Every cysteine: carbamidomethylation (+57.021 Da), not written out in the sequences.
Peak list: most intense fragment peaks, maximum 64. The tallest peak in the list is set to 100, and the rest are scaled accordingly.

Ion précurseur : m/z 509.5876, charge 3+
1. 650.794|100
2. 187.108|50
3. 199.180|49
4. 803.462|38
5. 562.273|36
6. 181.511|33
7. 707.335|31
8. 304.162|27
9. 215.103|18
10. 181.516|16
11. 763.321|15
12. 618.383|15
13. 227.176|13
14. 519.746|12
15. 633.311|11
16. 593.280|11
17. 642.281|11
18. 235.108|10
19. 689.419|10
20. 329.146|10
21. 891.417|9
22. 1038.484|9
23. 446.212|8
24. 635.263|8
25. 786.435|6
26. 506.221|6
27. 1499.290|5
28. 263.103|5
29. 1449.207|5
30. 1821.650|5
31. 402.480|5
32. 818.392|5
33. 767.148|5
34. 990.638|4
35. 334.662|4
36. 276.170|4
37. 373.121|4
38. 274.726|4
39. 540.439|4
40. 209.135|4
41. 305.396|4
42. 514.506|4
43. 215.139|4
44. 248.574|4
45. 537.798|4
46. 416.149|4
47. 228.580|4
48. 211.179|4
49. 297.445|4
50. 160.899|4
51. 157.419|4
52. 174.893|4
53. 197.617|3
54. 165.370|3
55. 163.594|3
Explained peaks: y10++ at 650.794 | a2+ at 199.180 | y11++ at 707.335 | y2+ at 304.162 | y6+ at 763.321 | b2+ at 227.176 | y8++ at 519.746 | y9++ at 593.280 | y10-NH3++ at 642.281 | int(DF-CO) at 235.108 | y7+ at 891.417 | y8+ at 1038.484 | y7++ at 446.212 | y5+ at 635.263 | y4+ at 506.221 | int(DF) at 263.103 | int(FK) at 276.170
Best hit: LLDFFKQESDER [almost certain]
Elemental formula: C68H103N17O23
Calculated mass: 1525.7413 Da
Mass error: -0.2 ppm
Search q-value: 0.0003
Species: Chlamydomonas reinhardtii
Order not fixed by the main ion series: S9-D10, E11-R12

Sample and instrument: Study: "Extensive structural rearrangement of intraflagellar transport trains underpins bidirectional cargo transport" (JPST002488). Sampled organism(s): Chlamydomonas reinhardtii. Experimental condition: strain: CC-4422 (dhc1b-3, mt+); genotype: dhc1b-3 temperature-sensitive dynein-2 heavy chain mutant; material: cilia; treatment: 34 °C for 10 hours, in situ DSSO cross-linking; medium: Tris-acetate-phosphate (TAP); extract: DSSO cross-linked peptides, size exclusion chromatography fraction; fraction: SEC B12. The proteins had been digested by trypsin. These spectra were measured on Orbitrap Eclipse.